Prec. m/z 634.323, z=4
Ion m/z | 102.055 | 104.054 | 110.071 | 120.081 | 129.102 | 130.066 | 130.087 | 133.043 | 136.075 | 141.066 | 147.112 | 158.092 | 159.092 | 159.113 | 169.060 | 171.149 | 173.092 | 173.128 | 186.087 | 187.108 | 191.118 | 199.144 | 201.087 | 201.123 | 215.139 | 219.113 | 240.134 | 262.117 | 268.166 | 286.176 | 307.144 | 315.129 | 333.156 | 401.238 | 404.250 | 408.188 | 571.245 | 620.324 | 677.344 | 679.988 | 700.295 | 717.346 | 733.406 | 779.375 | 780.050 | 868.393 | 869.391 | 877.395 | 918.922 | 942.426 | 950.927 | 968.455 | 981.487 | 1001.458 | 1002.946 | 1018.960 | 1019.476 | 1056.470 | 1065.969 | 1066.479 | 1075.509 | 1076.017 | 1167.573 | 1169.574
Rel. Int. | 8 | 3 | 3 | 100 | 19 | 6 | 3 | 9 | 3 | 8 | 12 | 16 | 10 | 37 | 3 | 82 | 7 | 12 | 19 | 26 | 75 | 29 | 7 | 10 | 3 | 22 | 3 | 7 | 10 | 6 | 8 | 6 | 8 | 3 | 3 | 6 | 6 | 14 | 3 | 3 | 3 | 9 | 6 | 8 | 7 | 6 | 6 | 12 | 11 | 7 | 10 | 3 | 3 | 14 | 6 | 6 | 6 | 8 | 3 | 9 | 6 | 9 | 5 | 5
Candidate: VVSVLTVTHQDWLNGK[Carbamidomethyl]EYTC[Carbamidomethyl]K
ID confidence: 70%
Measured neutral mass: 2533.263 Da
Interpreted peaks:
imm(E)	102.06
imm(H)	110.07
y1-H2O	129.10
y1-NH3	130.09
imm(C(cam))	133.04
imm(Y)	136.08
y1	147.11
imm(W)	159.09
a2	171.15
b2	199.14
b3-H2O	268.17
b3	286.18
y2	307.14
int. SVLT	401.24
y3	408.19
y4	571.25
y5	700.30
y17³⁺	717.35
y19³⁺	779.38
y13²⁺	868.39
y14²⁺	918.92
y7	942.43
y15²⁺	968.46
y16²⁺	1018.96
y8	1056.47
y17²⁺	1075.51
y17²⁺+i	1076.02
y9	1169.57

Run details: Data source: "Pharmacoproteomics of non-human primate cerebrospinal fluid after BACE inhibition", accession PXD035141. Taxonomy: Macaca mulatta. Pharmacoproteomics of rhesus macaque cerebrospinal fluid after a single oral dose of the BACE inhibitor MBI-4 or vehicle, to find in vivo BACE1 substrates. CSF was sampled before dosing and at 12 and 24 h after dosing, with three animals per dose level. Sample conditions: material: cerebrospinal fluid. Digestion of the proteins employed trypsin. MS/MS on Q Exactive, fragmentation by HCD.